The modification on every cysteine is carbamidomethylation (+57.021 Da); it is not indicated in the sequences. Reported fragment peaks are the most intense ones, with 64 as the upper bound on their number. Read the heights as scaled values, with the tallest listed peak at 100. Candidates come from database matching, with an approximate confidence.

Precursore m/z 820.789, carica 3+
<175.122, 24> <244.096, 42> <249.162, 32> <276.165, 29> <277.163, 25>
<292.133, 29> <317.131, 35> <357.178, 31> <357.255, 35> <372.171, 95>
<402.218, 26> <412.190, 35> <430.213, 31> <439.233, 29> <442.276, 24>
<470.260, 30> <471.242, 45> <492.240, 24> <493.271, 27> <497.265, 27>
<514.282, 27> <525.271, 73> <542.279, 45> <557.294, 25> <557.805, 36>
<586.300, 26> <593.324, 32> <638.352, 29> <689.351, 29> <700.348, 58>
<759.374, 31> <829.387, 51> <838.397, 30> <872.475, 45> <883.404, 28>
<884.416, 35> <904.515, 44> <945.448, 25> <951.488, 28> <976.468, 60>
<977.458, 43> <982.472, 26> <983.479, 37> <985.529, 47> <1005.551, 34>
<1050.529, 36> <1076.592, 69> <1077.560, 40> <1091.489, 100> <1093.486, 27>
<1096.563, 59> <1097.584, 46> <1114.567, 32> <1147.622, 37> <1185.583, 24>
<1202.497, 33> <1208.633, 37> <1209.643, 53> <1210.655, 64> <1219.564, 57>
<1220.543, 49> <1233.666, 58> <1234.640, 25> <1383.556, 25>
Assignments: 357.255: y_3, 493.271: b_9^2, 557.805: b_10^2, 593.324: b_11^2, 638.352: y_12^2, 759.374: b_7, 872.475: b_8, 904.515: y_8, 985.529: b_9, 1005.551: y_9, 1076.592: y_10, 1096.563: b_10-H2O, 1097.584: b_10-NH3, 1147.622: y_11
Interpretation: RPGTAFELLEAQAATGYVIDPIK - strong
Chemical formula: C112H178N28O34
Cleavages seen: 10 of 22
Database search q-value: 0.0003
Protein match: Plectin (PLEC, Q15149)
Species: Homo sapiens
Measured neutral mass: 2459.345 Da
Order taken from the database: R1-E7, G16-D20, P21-K23

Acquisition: The sample was taken from Homo sapiens. Experimental condition: strain: HK-2; material: cells; treatment: sodium oxalate. Digestion was done with trypsin. Mass spectrometer Q Exactive, fragmentation HCD.